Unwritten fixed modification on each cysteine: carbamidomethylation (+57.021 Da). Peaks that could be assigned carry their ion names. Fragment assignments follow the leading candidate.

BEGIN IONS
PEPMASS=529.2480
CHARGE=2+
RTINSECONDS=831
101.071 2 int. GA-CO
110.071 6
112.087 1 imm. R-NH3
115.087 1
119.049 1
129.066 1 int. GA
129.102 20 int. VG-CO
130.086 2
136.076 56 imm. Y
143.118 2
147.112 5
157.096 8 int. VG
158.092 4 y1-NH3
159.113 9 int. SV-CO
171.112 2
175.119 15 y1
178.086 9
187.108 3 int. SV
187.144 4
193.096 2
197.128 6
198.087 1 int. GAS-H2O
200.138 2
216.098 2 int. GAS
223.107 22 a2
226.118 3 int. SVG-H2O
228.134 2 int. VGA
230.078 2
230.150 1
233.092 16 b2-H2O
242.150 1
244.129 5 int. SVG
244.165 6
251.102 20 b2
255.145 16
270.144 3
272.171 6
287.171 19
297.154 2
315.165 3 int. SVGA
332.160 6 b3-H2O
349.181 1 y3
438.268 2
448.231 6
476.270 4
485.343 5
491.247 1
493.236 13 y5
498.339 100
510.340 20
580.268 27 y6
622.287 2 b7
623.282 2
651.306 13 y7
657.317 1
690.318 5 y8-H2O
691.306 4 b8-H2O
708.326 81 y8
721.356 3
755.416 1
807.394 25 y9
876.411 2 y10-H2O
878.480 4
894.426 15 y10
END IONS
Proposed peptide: YSVGASGSSSR (prob. 0.99)
Modified residues: none
Elemental formula: C42H68N14O18
Bonds covered: 9 of 10
Protein's organism: Homo sapiens

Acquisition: The origin of the sample is Homo sapiens. Sample conditions: run type: fraction series; strain: MHCC97H; material: cells; health: hepatocellular carcinoma; method: Q Exactive, data-dependent LC-MS/MS. For these spectra the fragmentation method was HCD.